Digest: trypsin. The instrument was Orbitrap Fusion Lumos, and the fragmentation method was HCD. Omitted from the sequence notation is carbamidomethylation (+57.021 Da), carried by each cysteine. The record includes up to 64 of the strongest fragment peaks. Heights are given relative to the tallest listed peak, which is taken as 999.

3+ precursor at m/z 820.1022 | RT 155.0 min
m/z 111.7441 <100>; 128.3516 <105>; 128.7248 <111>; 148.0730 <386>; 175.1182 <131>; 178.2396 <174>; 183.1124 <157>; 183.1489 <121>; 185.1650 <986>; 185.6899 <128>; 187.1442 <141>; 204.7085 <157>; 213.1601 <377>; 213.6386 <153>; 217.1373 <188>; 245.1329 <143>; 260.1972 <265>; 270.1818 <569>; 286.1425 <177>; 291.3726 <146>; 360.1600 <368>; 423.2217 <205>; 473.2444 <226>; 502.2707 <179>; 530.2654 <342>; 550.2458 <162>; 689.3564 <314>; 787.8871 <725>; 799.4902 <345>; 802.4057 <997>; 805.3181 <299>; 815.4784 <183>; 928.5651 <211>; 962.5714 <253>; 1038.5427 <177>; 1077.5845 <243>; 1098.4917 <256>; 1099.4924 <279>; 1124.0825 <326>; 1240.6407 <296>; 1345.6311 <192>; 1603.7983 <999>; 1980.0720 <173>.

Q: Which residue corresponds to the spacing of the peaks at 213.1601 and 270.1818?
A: A difference of 57.0217 is observed; it matches glycine (G), residue mass 57.0215.

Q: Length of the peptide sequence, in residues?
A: The peptide is 21 residues long.

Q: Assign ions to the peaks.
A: 185.1650 a2; 187.1442 y3^2+; 213.1601 b2; 217.1373 internal ML-CO; 245.1329 internal ML; 260.1972 y2; 270.1818 b3; 286.1425 internal GID; 360.1600 internal IDM; 473.2444 internal IDML; 689.3564 y11^2+; 799.4902 y7; 802.4057 y13^2+; 805.3181 internal PEHYDY; 1077.5845 y9; 1240.6407 y10; 1603.7983 y13

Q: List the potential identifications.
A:
* VIGIDMLIPEHYDYPEISLLK [99%]

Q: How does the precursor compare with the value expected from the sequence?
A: Referenced to the computed m/z of 820.1028, the error is -0.7 ppm.

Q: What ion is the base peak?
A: That's y13 at m/z 1603.7983, in other words the last 13 residues (PEHYDYPEISLLK), charge 1+.